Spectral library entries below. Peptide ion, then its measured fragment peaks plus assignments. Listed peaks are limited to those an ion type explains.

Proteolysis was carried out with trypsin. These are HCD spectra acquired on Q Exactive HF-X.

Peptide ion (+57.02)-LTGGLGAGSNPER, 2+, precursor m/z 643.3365
- (143.120,100) = a1
- (175.121,9) = y1
- (216.101,4) = internal TGG
- (227.105,4) = internal PE
- (244.169,17) = a2
- (254.153,7) = b2-H2O
- (272.164,22) = b2
- (311.175,10) = b3-H2O
- (329.185,6) = b3
- (386.208,24) = b4
- (401.222,7) = y3
- (515.265,4) = y4
- (634.824,4) = p-NH3++
- (659.318,20) = y6
- (730.358,13) = y7
- (787.379,48) = y8
- (957.491,12) = y10
- (1014.508,65) = y11
- (1115.557,24) = y12
Chance of being right: 0.85

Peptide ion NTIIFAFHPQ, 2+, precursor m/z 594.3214
- (110.073,49) = imm. H
- (120.082,24) = imm. F
- (129.068,13) = y1-H2O
- (187.147,18) = internal TI-CO
- (188.105,66) = a2
- (198.090,71) = b2-H2O
- (199.183,51) = internal II-CO
- (215.142,17) = internal TI
- (216.101,100) = b2
- (226.121,9) = y2-H2O
- (227.179,18) = internal II
- (235.122,9) = internal HP
- (244.132,77) = y2
- (257.143,9) = internal FH-CO
- (285.137,7) = internal FH
- (301.191,13) = a3
- (311.176,69) = b3-H2O
- (329.186,57) = b3
- (332.202,9) = internal IFA
- (356.176,21) = internal AFH
- (363.181,14) = y3-H2O
- (381.191,34) = y3
- (442.271,7) = b4
- (503.246,42) = internal FAFH
- (528.261,15) = y4
- (599.302,32) = y5
- (746.372,95) = y6
- (859.457,89) = y7
- (972.542,34) = y8
Chance of being right: 0.99

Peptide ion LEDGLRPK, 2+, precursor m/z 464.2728
- (102.057,10) = imm. E
- (129.104,44) = y1-H2O
- (130.088,12) = y1-NH3
- (147.115,17) = y1
- (215.142,87) = a2
- (243.137,35) = b2
- (244.168,8) = y2
- (343.207,7) = y6++
- (358.165,5) = b3
- (398.724,15) = y7-H2O++
- (400.272,7) = y3
- (407.731,9) = y7++
- (442.246,5) = internal DGLR
- (570.380,47) = y5
- (668.384,6) = y6-NH3
- (684.379,4) = b6
- (685.408,100) = y6
- (796.441,9) = y7-H2O
- (814.451,43) = y7
Chance of being right: 0.99

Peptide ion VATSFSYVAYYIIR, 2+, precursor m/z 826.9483
- (120.082,77) = imm. F
- (136.077,28) = imm. Y
- (143.120,30) = a2
- (171.115,57) = b2
- (175.121,72) = y1
- (727.423,30) = y5
- (798.461,81) = y6
- (897.532,66) = y7
- (1060.591,40) = y8
- (1147.627,100) = y9
- (1294.703,29) = y10
- (1295.695,31) = y10 isotope
- (1381.725,25) = y11
Chance of being right: 0.99